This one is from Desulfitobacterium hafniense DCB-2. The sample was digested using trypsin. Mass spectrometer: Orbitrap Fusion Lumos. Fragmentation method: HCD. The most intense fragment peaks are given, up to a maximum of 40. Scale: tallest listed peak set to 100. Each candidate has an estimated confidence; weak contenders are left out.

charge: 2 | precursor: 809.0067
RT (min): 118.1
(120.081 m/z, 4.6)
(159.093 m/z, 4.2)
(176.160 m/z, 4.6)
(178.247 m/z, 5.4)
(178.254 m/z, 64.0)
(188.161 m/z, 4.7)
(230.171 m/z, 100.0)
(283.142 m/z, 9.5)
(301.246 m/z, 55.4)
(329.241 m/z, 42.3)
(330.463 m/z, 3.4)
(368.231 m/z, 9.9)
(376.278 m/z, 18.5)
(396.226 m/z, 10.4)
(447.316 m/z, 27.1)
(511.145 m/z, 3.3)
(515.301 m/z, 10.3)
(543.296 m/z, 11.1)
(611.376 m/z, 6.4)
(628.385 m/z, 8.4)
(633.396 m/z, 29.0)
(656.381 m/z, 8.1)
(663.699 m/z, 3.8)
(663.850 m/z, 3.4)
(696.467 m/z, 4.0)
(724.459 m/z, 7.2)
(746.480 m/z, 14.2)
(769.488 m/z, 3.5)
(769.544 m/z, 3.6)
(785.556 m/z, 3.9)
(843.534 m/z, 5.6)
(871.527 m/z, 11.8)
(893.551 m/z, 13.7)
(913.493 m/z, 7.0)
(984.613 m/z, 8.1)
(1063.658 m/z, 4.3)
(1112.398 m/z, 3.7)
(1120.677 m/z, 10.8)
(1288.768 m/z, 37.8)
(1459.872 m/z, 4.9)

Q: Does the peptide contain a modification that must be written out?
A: Yes, it carries a TMT 6/10/11-plex tag on the N-terminus and a TMT 6/10/11-plex tag on K11.

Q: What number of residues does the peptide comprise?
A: Residue count: 11.

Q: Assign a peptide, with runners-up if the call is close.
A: (+229.16)-VPAGGLFLWAK(+229.16)
Probability: 0.99
Not ruled out: none in contention

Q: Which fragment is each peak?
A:
imm(F): 120.081
imm(W): 159.093
cleaved tag: 230.171
internal PAGG: 283.142
a1: 301.246
b1: 329.241
y1: 376.278
internal PAGGL: 396.226
y2: 447.316
internal PAGGLF: 543.296
b5: 611.376
y3: 633.396
a6: 696.467
b6: 724.459
y4: 746.480
a7: 843.534
b7: 871.527
y5: 893.551
b8: 984.613
y7: 1063.658
y8: 1120.677
y10: 1288.768

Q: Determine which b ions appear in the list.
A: b1, b5, b6, b7 and b8.